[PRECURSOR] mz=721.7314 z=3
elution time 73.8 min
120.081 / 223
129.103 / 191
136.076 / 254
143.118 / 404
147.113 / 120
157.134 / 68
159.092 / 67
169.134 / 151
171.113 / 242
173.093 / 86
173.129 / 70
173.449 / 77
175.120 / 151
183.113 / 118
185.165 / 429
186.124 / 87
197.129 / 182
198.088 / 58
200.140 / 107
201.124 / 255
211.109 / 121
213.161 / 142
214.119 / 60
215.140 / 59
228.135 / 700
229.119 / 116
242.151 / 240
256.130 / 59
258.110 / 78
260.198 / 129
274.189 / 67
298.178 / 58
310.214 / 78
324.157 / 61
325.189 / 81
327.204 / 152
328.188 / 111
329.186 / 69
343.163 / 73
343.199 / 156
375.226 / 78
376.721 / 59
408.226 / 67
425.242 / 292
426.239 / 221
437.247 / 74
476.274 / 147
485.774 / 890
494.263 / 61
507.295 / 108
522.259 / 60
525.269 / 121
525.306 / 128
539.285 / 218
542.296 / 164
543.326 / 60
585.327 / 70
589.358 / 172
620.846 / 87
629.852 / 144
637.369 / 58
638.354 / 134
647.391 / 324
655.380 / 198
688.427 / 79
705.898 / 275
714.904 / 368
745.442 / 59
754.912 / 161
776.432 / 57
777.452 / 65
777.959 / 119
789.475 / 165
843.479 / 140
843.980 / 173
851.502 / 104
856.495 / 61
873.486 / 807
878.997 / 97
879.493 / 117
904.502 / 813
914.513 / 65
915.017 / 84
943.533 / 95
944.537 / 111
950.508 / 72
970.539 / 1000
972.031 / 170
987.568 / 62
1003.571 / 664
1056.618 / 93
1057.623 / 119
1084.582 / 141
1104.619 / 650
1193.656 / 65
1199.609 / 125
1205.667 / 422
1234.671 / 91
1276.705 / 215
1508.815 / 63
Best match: INVGSALPVLDNPPEPYIVR
Chance of being right: 0.99
Lower-ranked matches: none in contention
Theoretical neutral mass: 2162.1736 Da | Error: -0.5 ppm | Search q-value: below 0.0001 | Precursor neutral mass: 2162.172 Da
Fragment ions:
m/z 970.539: y8
m/z 485.774: y8 2+
m/z 873.486: y7
m/z 228.135: b2
m/z 647.391: y5
m/z 425.242: PVLD internal
m/z 136.076: Imm-Y
m/z 539.285: PVLDN internal
m/z 655.380: b7
m/z 542.296: b6
m/z 754.912: y13 2+
m/z 327.204: b3
m/z 175.120: y1
m/z 1084.582: y9
m/z 638.354: b7-NH3
m/z 1199.609: y10
m/z 525.269: b6-NH3
m/z 211.109: b2-NH3
m/z 328.188: VLD internal
m/z 200.140: a2
m/z 851.502: b9
m/z 310.214: LPV internal
m/z 437.247: y7 2+
m/z 343.163: LDN internal
m/z 329.186: GSAL internal
m/z 274.189: y2
m/z 1193.656: b12
m/z 1508.815: y13
m/z 324.157: PPE internal
m/z 637.369: b7-H2O
m/z 776.432: y6

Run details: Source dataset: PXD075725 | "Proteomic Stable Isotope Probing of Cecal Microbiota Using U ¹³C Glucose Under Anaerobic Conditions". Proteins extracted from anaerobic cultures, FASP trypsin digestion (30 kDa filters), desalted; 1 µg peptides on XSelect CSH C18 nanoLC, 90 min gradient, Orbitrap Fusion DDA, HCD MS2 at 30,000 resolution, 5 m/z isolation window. Experimental condition: organism: mouse cecal microbiota; treatment: 100% U-13C glucose labelling; medium: deoxygenated M9 medium with 0.3 g/L sodium thioglycolate; setting: anaerobic incubation. Protein digestion was performed with trypsin. Acquisition: HCD on Orbitrap Fusion Lumos.